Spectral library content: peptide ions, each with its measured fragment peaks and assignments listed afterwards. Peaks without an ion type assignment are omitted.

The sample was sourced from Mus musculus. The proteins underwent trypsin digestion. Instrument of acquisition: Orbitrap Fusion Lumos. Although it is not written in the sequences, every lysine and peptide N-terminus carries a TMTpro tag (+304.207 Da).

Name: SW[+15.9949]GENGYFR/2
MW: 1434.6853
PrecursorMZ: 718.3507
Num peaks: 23
112.087 103 R-NH3 immonium
120.081 339 F immonium
136.075 554 Y immonium
175.118 999 y1
305.160 293 y2-NH3
305.214 487 cleaved tag
322.186 136 y2
335.135 118 internal NGY
364.251 178 a1
392.245 628 b1
542.271 270 y4
594.319 208 b2
639.288 305 y5-NH3
656.313 725 y5
780.382 225 b4
825.342 120 y7-NH3
842.375 278 y7
894.433 87 b5
951.451 410 b6
1026.439 552 y8-H2O
1044.453 344 y8
1086.516 209 a7
1114.503 213 b7
Chance of being right: 0.90

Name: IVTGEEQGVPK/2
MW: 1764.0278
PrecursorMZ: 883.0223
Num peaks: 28
240.097 16 internal EQ-H2O
258.108 15 internal EQ
305.213 159 cleaved tag
390.302 146 a1
418.298 350 b1
451.319 81 y1
489.371 22 a2
517.365 194 b2
548.372 999 y2
618.413 90 b3
647.438 36 y3
675.435 44 b4
704.462 72 y4
776.482 32 a5
804.477 125 b5
815.500 13 y5-NH3
832.521 22 y5
905.529 19 a6
933.519 105 b6
961.565 17 y6
1061.579 100 b7
1101.581 21 b8-NH3
1118.599 266 b8
1147.627 25 y8
1189.673 78 a9
1217.668 221 b9
1248.670 34 y9
1347.729 21 y10
Chance of being right: 0.99

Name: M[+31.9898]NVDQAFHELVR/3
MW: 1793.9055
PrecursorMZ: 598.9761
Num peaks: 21
110.071 999 H immonium
120.081 548 F immonium
175.119 759 y1
274.187 128 y2
305.215 335 cleaved tag
327.188 386 y5(2+)
387.272 269 y3
414.176 95 internal FHE
468.245 134 b1
516.315 548 y4
582.289 360 b2
653.373 735 y5
664.342 94 y11(2+)
796.385 223 b4
800.441 828 y6
871.478 597 y7
982.518 404 y8-NH3
999.538 497 y8
1097.542 108 y9-NH3
1114.562 779 y9
1327.679 256 y11
Chance of being right: 0.90

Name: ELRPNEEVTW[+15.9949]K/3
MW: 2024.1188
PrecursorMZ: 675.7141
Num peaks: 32
305.214 581 cleaved tag
341.145 144 internal PNE
352.224 177 b3(2+)
406.262 255 a1
434.257 710 b1
451.320 872 y1
470.186 122 internal PNEE
513.781 113 b6-NH3(2+)
547.341 207 b2
569.255 108 internal PNEEV
635.384 737 y2-H2O
653.395 258 y2
686.416 695 b3-NH3
686.874 195 b9(2+)
703.440 160 b3
754.442 549 y3
778.905 144 b10-H2O(2+)
853.510 217 y4
982.547 109 y5
1043.579 129 b6
1144.628 324 a7
1155.591 152 b7-NH3
1172.621 999 b7
1243.694 325 a8
1271.691 505 b8
1322.683 236 y8
1344.747 459 a9
1354.724 326 b9-H2O
1372.738 400 b9
1546.822 163 a10
1574.815 585 b10
1591.875 568 y10
Chance of being right: 0.90

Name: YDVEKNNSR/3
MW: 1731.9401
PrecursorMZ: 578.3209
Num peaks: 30
112.086 63 R-NH3 immonium
136.075 51 Y immonium
158.092 78 y1-NH3
175.118 375 y1
245.123 60 y2-NH3
262.150 105 y2
305.214 311 cleaved tag
359.166 67 y3-NH3
376.193 108 y3
440.281 79 a1
468.277 184 b1
473.209 88 y4-NH3
490.236 108 y4
526.296 36 y6(2+)
583.304 999 b2
624.834 31 y8-NH3(2+)
682.372 260 b3
783.421 37 a4
811.415 233 b4
905.510 50 y5-NH3
922.539 276 y5
1051.583 87 y6
1150.649 854 y7
1215.719 77 a5
1243.715 271 b5
1248.643 35 y8-NH3
1265.676 232 y8
1357.755 158 b6
1443.802 33 a7
1471.794 130 b7
Chance of being right: 0.99